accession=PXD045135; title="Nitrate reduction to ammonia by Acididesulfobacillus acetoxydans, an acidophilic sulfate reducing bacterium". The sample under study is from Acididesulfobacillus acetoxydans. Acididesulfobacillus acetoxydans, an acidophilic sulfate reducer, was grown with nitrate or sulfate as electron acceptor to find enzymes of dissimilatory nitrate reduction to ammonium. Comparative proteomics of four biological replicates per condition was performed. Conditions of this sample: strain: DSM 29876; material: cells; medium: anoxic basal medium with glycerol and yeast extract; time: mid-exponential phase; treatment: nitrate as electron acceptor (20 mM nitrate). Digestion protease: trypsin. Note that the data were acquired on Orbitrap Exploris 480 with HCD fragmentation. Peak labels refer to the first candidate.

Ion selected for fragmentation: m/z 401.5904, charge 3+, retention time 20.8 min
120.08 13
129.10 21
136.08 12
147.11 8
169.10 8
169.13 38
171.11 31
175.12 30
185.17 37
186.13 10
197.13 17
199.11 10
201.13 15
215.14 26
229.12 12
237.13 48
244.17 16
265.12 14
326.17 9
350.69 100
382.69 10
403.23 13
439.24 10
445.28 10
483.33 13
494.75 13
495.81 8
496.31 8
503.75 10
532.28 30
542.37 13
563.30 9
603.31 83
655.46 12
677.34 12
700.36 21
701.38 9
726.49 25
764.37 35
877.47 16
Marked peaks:
  147.11 y1
  244.17 y2
  542.37 y5
  655.46 y6
  726.49 y7
  445.28 y8(2+)
  495.81 y9(2+)
  129.10 y1-H2O
  185.17 a2
  136.08 Y immonium
  496.31 y9(2+) iso1
Call: VITYALGKIPK (99%)
Chemical formula: C58H99N13O14
Monoisotopic mass: 1201.7434 Da
Intensity explained: 20%
Bond coverage: 7 of 10
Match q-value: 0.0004
Protein: Glycoside hydrolase superfamily (DEACI_0510, A0A8S0XAI4)
Protein positions: 259-269